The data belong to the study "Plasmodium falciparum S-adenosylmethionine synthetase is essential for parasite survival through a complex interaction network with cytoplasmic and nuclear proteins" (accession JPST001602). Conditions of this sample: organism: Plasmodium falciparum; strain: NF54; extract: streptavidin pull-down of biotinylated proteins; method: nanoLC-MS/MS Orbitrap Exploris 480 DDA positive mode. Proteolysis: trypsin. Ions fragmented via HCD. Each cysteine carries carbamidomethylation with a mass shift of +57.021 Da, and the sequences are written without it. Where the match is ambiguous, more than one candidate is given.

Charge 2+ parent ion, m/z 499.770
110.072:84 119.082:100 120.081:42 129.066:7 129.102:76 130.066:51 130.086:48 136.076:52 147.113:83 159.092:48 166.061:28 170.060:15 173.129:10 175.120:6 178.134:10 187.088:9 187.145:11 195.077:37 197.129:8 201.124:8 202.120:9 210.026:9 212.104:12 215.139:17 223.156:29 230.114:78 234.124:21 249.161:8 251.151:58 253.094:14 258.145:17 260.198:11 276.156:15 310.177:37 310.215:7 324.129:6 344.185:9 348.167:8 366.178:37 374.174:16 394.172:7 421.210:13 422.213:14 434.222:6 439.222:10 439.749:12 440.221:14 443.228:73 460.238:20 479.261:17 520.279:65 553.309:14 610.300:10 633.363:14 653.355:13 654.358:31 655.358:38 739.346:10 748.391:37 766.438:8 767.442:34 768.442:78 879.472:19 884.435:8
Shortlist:
1. LHDIPFEK (0.99)
Chemical formula: C47H71N11O13
Bond coverage: 6 of 7
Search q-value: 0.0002
Residues whose order the peaks leave open: P5-F6
Identified fragments:
110.072 84 Imm-H
119.082 100 ?
120.081 42 Imm-F
129.066 7 ?
129.102 76 y1-H2O
130.066 51 ?
130.086 48 y1-NH3
136.076 52 ?
147.113 83 y1
159.092 48 ?
166.061 28 ?
170.060 15 ?
173.129 10 ?
175.120 6 ?
178.134 10 ?
187.088 9 ?
187.145 11 ?
195.077 37 ?
197.129 8 ?
201.124 8 ?
202.120 9 ?
210.026 9 ?
212.104 12 ?
215.139 17 ?
223.156 29 a2
230.114 78 ?
234.124 21 ?
249.161 8 ?
251.151 58 b2
253.094 14 ?
258.145 17 y2-H2O
260.198 11 ?
276.156 15 y2
310.177 37 ?
310.215 7 ?
324.129 6 ?
344.185 9 ?
348.167 8 b3-H2O
366.178 37 b3
374.174 16 internal PFE
394.172 7 ?
421.210 13 ?
422.213 14 ?
434.222 6 y7-H2O++
439.222 10 ?
439.749 12 ?
440.221 14 ?
443.228 73 y7++
460.238 20 ?
479.261 17 b4
520.279 65 y4
553.309 14 ?
610.300 10 ?
633.363 14 y5
653.355 13 ?
654.358 31 ?
655.358 38 ?
739.346 10 ?
748.391 37 y6
766.438 8 ?
767.442 34 ?
768.442 78 ?
879.472 19 ?
884.435 8 ?